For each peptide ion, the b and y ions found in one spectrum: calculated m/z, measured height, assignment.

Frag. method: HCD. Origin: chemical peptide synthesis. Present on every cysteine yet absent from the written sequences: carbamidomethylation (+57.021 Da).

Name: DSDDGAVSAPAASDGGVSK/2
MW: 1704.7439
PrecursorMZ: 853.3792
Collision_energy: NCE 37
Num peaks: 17
147.113 11 y1
203.066 17 b2
234.145 23 y2
318.093 15 b3
333.213 6 y3
390.235 13 y4
433.120 5 b4
447.256 44 y5
561.179 24 b6
562.283 19 y6
649.315 31 y7
720.352 23 y8
791.389 10 y9
888.442 100 y10
959.479 23 y11
1046.511 46 y12
1145.580 18 y13

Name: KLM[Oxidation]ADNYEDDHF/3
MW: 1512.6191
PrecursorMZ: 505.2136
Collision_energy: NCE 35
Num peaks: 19
166.086 48 y1
195.114 4 b3^2
242.186 11 b2
267.103 2 y4^2
288.147 7 b5^2
303.145 75 y2
345.168 1 b6^2
389.222 44 b3
413.156 5 y6^2
418.172 38 y3
426.700 3 b7^2
460.259 28 b4
470.178 3 y7^2
533.199 100 y4
575.286 38 b5
662.242 60 y5
689.329 63 b6
825.305 9 y6
852.392 8 b7

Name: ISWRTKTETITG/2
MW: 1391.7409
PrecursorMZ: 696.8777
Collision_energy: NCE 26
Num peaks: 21
177.087 16 y2
201.123 11 b2
290.171 5 y3
391.219 3 y4
437.251 2 b7^2
501.772 8 b8^2
520.261 2 y5
543.304 30 b4
552.296 38 b9^2
596.820 4 y10^2
608.838 100 b10^2
621.309 2 y6
640.336 8 y11^2
644.352 5 b5
659.362 45 b11^2
772.446 13 b6
873.494 8 b7
1002.537 19 b8
1103.584 26 b9
1216.668 12 b10
1279.664 2 y11

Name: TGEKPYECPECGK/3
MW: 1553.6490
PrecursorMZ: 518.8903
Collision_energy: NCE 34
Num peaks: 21
147.113 18 y1
159.076 19 b2
204.134 20 y2
288.119 5 b3
295.634 25 y5^2
364.165 65 y3
375.649 6 y6^2
403.190 7 b7^2
416.214 5 b4
493.208 28 y4
513.267 5 b5
570.228 9 y9^2
590.260 100 y5
634.276 10 y10^2
676.330 19 b6
727.308 11 y12^2
750.291 22 y6
805.373 27 b7
879.333 5 y7
1042.397 4 y8
1139.450 15 y9

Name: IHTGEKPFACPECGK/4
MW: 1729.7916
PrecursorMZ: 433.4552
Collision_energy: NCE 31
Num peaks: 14
147.113 23 y1
204.134 19 y2
251.150 79 b2
295.634 47 y5^2
352.198 15 b3
364.165 73 y3
409.219 2 b4
455.743 28 b8^2
491.261 44 b9^2
493.208 27 y4
538.262 17 b5
571.277 14 b10^2
590.260 100 y5
666.357 8 b6

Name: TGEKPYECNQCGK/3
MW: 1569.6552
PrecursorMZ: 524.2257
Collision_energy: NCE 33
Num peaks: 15
147.113 35 y1
159.076 55 b2
204.134 31 y2
364.165 51 y3
492.223 30 y4
578.232 62 y9^2
606.266 83 y5
642.279 33 y10^2
676.330 40 b6
706.800 23 y11^2
735.311 100 y12^2
766.297 82 y6
805.373 36 b7
895.340 30 y7
1155.456 100 y9

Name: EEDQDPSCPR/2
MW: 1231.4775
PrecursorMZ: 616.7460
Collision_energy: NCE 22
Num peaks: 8
259.092 3 b2
272.172 7 y2
432.202 3 y3
487.703 4 y8^2
616.287 100 y5
731.314 7 y6
961.320 3 b8
974.400 4 y8

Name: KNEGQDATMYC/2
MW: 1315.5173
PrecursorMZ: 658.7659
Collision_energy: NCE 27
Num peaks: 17
179.048 95 y1
243.145 2 b2
342.112 100 y2
372.188 2 b3
422.693 4 b8^2
429.209 1 b4
473.152 11 y3
488.214 2 b9^2
557.268 7 b5
569.745 2 b10^2
574.200 5 y4
645.237 2 y5
672.295 6 b6
743.332 11 b7
844.380 23 b8
975.420 68 b9
1138.483 41 b10

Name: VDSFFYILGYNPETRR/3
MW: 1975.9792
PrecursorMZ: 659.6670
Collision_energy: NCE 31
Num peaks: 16
175.119 7 y1
215.103 22 b2
302.135 8 b3
432.268 2 y3
468.238 1 y7^2
496.749 14 y8^2
553.291 20 y9^2
609.833 25 y10^2
658.363 2 y5
691.365 61 y11^2
764.899 79 y12^2
838.433 23 y13^2
881.949 100 y14^2
939.463 64 y15^2
992.491 2 y8
1105.575 2 y9

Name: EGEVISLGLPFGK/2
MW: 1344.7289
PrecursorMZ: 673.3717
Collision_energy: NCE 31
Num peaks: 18
147.113 5 y1
187.071 10 b2
204.134 10 y2
316.114 50 b3
351.203 4 y3
415.182 21 b4
448.255 97 y4
466.284 2 y9^2
528.266 5 b5
561.340 8 y5
615.298 3 b6
618.361 42 y6
728.383 2 b7
731.445 22 y7
785.404 3 b8
818.477 100 y8
931.561 62 y9
1030.630 15 y10

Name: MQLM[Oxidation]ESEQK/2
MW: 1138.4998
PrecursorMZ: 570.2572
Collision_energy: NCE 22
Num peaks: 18
147.113 7 y1
260.106 79 b2
275.171 10 y2
373.190 17 b3
384.166 1 y6^2
404.214 4 y3
440.708 8 y7^2
491.246 12 y4
504.737 18 y8^2
520.226 8 b4
620.289 15 y5
649.268 6 b5
736.300 2 b6
767.324 29 y6
865.343 5 b7
880.408 100 y7
993.402 5 b8
1008.467 9 y8

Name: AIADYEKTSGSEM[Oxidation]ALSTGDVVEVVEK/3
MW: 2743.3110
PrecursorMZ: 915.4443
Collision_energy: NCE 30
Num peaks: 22
147.113 18 y1
185.128 75 b2
256.166 25 b3
276.155 21 y2
371.193 30 b4
375.224 31 y3
474.292 28 y4
534.256 4 b5
603.335 41 y5
626.788 7 b12^2
663.298 15 b6
700.306 25 b13^2
702.403 25 y6
735.824 13 b14^2
801.472 13 y7
892.441 14 b8
973.520 58 y9
979.473 6 b9
1074.568 53 y10
1161.600 100 y11
1252.569 12 b12
1274.684 17 y12

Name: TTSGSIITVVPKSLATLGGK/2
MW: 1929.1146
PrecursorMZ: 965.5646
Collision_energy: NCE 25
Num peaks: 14
547.272 16 b6
660.356 16 b7
692.432 10 y14^2
748.974 9 y15^2
761.404 7 b8
860.472 8 b9
864.517 28 y18^2
915.041 8 y19^2
971.588 100 y10
1070.657 75 y11
1169.725 27 y12
1270.773 84 y13
1383.857 57 y14
1496.941 6 y15